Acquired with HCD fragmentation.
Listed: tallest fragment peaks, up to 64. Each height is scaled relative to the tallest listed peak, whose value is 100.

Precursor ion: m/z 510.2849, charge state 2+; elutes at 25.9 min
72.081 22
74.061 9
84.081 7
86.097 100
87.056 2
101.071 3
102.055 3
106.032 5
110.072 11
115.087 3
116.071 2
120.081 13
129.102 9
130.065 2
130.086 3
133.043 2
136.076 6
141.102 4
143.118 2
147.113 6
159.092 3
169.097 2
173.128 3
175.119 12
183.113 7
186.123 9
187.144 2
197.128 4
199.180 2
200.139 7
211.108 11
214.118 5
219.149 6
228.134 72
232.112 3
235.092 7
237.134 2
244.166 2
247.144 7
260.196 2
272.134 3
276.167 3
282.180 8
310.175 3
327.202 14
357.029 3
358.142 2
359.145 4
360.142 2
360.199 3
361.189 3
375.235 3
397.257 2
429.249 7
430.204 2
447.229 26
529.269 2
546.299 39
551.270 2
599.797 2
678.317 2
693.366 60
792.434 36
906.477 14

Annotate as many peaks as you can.
L/I immonium = 86.097, b2 = 228.134, y6 = 693.366, y5 = 546.299, y7 = 792.434, y4 = 447.229, V immonium = 72.081, y8 = 906.477, b3 = 327.202, F immonium = 120.081, y1 = 175.119, b2-NH3 = 211.108, internal-NV-CO = 186.123, a2 = 200.139, internal-VF = 247.144, internal-VF-CO = 219.149, internal-NV = 214.118, b3-NH3 = 310.175, internal-NVF = 361.189, y3 = 360.199, y2-NH3 = 272.134, y4-NH3 = 430.204, y5-NH3 = 529.269, N immonium = 87.056

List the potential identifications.
INVFVSANR
Estimated probability: 99%

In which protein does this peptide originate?
Programmed cell death protein 10 (PDCD10, Q9BUL8), residues 188 to 196.

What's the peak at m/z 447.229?
m/z 447.229 is labelled y4, which refers to the last 4 residues (SANR), charge 1+.

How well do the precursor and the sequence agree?
Computed m/z 510.2853, giving -0.7 ppm error.

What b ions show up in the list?
b2 and b3.